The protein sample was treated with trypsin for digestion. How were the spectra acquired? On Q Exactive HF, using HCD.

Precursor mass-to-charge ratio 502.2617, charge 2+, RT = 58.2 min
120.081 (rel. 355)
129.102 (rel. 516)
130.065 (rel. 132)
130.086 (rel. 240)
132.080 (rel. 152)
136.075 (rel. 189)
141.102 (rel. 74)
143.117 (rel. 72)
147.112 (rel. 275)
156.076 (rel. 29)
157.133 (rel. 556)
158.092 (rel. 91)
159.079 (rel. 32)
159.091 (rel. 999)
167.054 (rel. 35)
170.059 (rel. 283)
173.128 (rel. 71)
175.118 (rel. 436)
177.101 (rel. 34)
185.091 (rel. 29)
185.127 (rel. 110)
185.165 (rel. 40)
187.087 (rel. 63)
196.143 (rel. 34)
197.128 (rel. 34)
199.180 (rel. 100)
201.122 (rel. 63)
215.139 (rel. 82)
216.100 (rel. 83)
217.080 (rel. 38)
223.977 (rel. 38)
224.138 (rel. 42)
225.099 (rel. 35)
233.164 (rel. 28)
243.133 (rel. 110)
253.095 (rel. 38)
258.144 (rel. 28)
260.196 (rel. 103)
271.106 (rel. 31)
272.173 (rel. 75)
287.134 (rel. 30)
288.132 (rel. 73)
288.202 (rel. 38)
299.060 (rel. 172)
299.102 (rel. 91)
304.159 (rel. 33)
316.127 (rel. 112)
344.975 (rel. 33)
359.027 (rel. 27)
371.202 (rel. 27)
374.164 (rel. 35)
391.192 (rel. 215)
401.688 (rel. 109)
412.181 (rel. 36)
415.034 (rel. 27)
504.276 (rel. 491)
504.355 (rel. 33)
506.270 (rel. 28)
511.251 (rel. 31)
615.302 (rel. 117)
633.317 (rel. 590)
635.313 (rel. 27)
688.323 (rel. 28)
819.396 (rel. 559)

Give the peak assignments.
{"a2": 157.133, "y1-NH3": 158.092, "W immonium": 159.091, "int(LS-CO)": 173.128, "y1": 175.118, "b2": 185.127, "int(LS)": 201.122, "int(EL-CO)": 215.139, "int(SE)": 217.080, "int(EL)": 243.133, "y2-NH3": 287.134, "int(WE-CO)": 288.132, "y2": 304.159, "int(WE)": 316.127, "b3": 371.202, "y3-NH3": 374.164, "y3": 391.192, "y6-NH3 2+": 401.688, "y4": 504.276, "y5-H2O": 615.302, "y5": 633.317, "y6": 819.396}

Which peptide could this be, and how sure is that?
  ALWELSER (prob. 0.99)

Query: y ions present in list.
y1, y2, y3, y4, y5 and y6.

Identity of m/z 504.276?
m/z 504.276 is identified as y4, representing the last 4 residues (LSER), charge 1+.

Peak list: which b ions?
b2 and b3.